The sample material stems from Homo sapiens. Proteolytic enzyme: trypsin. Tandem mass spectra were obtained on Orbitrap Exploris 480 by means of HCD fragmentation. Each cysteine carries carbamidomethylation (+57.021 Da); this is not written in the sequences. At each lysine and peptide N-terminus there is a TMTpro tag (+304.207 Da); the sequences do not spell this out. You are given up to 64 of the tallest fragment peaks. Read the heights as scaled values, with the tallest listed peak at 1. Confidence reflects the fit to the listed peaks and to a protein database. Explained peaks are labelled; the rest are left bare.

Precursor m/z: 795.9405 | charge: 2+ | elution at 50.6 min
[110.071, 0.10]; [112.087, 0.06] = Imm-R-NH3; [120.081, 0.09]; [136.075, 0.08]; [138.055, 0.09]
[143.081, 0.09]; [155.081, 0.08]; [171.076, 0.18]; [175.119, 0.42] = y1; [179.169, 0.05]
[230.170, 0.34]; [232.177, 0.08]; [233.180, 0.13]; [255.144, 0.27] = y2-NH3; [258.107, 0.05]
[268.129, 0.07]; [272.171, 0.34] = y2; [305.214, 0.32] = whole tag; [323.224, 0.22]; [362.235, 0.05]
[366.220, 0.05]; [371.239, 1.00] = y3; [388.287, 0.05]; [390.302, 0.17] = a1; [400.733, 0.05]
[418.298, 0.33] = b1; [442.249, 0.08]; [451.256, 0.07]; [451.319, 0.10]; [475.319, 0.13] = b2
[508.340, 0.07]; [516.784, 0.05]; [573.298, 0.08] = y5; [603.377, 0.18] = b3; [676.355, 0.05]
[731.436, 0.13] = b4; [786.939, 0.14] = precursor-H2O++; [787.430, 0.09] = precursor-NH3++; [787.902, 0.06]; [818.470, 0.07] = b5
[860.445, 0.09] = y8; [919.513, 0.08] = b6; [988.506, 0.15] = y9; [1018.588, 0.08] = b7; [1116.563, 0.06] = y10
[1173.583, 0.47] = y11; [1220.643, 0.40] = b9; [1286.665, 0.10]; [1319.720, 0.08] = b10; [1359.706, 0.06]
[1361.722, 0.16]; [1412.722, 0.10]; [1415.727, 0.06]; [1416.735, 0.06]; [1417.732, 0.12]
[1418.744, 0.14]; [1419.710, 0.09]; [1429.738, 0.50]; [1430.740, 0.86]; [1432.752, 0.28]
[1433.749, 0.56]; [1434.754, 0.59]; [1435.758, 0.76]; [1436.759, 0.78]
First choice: IGQQSTVSDVPR
Confidence: very strong
Modified residues: only the fixed ones
Elemental formula: C61[13C]7H116N18[15N]2O23
Calculated monoisotopic mass: 1589.8698 Da
Mass error: -2.1 ppm
Matched intensity: 41%
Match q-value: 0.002
Neutral mass: 1589.866 Da
Specificity: one end was not made by the enzyme
Order taken from the database: S8-D9